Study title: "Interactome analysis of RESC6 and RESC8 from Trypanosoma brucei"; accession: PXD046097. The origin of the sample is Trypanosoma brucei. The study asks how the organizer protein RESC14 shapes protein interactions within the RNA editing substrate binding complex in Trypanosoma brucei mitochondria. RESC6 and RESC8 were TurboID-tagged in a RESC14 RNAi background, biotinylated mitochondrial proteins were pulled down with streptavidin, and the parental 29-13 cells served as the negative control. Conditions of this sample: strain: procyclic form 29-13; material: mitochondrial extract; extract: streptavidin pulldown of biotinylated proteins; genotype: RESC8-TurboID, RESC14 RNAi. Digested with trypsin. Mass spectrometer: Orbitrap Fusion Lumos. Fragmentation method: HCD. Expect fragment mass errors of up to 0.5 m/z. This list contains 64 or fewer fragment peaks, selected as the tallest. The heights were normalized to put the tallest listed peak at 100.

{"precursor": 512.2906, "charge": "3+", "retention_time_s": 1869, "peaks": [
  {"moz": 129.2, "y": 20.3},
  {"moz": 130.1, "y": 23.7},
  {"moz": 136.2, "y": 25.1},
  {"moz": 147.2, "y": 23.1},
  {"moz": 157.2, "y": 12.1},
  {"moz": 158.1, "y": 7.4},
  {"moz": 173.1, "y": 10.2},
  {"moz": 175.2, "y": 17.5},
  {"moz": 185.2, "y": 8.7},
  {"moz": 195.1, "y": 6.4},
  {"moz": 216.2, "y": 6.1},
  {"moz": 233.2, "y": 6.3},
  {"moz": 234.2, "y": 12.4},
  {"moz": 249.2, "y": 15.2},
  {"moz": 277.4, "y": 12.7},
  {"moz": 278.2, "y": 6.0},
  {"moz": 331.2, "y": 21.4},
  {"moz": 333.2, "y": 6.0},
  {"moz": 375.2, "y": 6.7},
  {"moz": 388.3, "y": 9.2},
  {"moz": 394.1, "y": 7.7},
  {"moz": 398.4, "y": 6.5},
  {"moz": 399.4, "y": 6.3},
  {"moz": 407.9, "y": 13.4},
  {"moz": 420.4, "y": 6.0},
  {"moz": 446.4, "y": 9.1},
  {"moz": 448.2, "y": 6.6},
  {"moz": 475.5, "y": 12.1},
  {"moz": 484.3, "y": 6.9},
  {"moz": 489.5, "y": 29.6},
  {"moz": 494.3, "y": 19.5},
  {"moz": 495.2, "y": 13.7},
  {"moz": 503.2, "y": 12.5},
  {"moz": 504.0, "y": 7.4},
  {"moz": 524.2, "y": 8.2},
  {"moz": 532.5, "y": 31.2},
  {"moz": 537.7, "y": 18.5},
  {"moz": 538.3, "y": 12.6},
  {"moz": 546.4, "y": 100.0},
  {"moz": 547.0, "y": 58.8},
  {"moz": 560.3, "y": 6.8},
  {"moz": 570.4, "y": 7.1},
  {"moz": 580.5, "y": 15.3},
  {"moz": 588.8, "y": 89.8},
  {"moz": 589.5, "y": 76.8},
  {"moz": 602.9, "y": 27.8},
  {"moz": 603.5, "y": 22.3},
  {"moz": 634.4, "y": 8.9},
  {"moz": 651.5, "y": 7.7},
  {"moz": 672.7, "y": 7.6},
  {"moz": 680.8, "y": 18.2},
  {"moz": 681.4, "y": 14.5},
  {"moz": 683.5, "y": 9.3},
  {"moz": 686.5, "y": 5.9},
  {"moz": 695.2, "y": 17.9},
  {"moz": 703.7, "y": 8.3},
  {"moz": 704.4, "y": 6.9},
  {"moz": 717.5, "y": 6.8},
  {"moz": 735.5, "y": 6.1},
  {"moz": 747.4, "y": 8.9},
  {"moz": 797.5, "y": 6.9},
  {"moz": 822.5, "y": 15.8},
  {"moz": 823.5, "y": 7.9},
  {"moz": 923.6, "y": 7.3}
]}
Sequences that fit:
  RQIRPYYNLPSK 0.99
Matched intensity: 33%; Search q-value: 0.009; Protein match: Uncharacterized protein (Tb09.211.3000, Q38DK6); Residues: 10-21; Taxon: Trypanosoma brucei; Measured neutral mass: 1533.850 Da
Fragment annotation:
ion	m/z
a1 or y1-H2O	129.2
y1-NH3	130.1
imm. Y	136.2
y1	147.2
y2-H2O	216.2
y2	234.2
y3	331.2
b3	398.4
b6(2+)	407.9
b7(2+)	489.5
b8(2+)	546.4
y9-H2O(2+)	560.3
b9(2+)	602.9
b5-NH3	634.4
b11(2+)	695.2